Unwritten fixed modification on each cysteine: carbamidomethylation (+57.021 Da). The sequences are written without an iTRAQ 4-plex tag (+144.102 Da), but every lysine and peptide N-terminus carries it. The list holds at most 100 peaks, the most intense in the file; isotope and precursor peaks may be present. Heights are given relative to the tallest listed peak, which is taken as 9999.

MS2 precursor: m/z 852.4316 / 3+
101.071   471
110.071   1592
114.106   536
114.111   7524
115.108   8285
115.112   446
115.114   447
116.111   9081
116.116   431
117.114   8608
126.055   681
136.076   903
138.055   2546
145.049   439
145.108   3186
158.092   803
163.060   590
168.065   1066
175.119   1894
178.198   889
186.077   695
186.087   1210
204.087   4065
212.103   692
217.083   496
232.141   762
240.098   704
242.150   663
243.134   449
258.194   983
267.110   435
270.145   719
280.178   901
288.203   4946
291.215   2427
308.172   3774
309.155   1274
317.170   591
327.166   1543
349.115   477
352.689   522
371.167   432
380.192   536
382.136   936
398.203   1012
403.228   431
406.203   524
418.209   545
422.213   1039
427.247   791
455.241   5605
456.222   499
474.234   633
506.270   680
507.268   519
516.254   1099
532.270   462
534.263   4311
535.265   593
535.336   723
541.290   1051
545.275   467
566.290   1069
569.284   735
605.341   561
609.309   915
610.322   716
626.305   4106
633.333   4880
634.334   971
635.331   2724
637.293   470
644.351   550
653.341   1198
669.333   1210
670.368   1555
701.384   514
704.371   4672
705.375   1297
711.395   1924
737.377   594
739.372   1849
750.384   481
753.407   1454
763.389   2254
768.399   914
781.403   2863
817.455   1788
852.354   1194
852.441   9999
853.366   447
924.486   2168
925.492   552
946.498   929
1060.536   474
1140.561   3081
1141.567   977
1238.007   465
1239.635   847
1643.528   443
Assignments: 175.119 y1, 288.203 y2, 403.228 y3, 532.270 y4, 669.333 y5, 768.399 y6, 924.486 y8, 1140.561 y10, 1239.635 y11, 232.141 b1, 406.203 b3, 534.263 b4, 633.333 b5, 704.371 b6, 817.455 b7, 946.498 b8, 1060.536 b9, 158.092 y1-NH3, 750.384 y6-H2O, 739.372 y14-H2O²⁺, 516.254 b4-H2O, 506.270 a4, 605.341 a5, 371.167 int. NANA, 382.136 int. HED, 101.071 imm(Q), 110.071 imm(H), 145.108 tag ion, 114.106 reporter, 114.111 reporter, 115.108 reporter, 115.112 reporter, 115.114 reporter, 116.111 reporter, 116.116 reporter, 117.114 reporter, 535.265 b4 13C, 634.334 b5 13C, 705.375 b6 13C, 925.492 y8 13C, 1141.567 y10 13C
Peptide: SSSQVALENANAVSEGVVHEDLR
Posterior probability: 99%
Modifications: only the fixed ones
Bonds covered: 17 of 22
Protein: Nucleolar protein 56 (Nop56, Q9D6Z1)
Position in protein: 55-77
Organism: Mus musculus
Peptide ends: one end was not made by the enzyme
Order not shown by the fragments: A10-A12, S14-E15, G16-V17

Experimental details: Organism of origin: Mus musculus. Recorded for this sample: material: sperm; itraq mix: Cmtm4 knockout and wild type. Protease for the digest: trypsin. The data come from Q Exactive.